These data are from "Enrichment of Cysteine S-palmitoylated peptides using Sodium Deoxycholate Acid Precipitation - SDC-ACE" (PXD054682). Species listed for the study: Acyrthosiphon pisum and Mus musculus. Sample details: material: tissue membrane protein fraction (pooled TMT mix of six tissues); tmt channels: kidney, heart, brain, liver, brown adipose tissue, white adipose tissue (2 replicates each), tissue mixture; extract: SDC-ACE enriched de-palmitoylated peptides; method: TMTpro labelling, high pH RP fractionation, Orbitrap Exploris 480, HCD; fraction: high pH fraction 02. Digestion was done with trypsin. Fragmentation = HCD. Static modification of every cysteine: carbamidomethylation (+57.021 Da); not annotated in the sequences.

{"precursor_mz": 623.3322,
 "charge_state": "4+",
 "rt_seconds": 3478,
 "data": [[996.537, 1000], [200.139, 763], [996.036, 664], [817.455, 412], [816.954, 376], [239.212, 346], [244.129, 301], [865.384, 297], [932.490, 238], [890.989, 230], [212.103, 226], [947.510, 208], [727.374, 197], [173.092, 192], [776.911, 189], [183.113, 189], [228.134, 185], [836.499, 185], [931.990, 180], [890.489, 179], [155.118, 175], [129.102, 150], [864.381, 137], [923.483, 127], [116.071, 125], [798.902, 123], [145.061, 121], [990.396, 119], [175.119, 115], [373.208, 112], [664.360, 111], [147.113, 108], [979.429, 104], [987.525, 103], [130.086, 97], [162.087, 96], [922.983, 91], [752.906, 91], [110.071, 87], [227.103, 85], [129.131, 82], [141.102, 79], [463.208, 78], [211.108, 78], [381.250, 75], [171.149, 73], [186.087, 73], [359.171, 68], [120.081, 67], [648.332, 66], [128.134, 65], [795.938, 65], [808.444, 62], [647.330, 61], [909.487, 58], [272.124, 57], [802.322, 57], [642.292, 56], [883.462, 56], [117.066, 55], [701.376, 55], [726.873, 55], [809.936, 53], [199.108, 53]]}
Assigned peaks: 147.113 y1; 373.208 y3; 836.499 y7; 816.954 y14 2+; 890.489 y15 2+; 947.510 y16 2+; 996.036 y17 2+; 664.360 y17 3+; 228.134 b2; 129.102 y1-H2O; 130.086 y1-NH3; 808.444 y14-NH3 2+; 987.525 y17-NH3 2+; 211.108 b2-NH3; 200.139 a2; 359.171 internal-PNF; 120.081 imm(F); 817.455 y14 2+ iso1; 890.989 y15 2+ iso1; 996.537 y17 2+ iso1
Interpretation: NLSGQPNFPCRVNAVPRPIPEK
Confidence: probable, 90%
Mods: only the fixed ones; Molecular formula: C109H176N34O31S; Bond coverage: 8 of 21; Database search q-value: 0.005; Protein: Transmembrane 9 superfamily member 3 (Tm9sf3, Q9ET30); Order not shown by the fragments: N1-L2, S3-Q5, P9-V15, P16-I19, P20-E21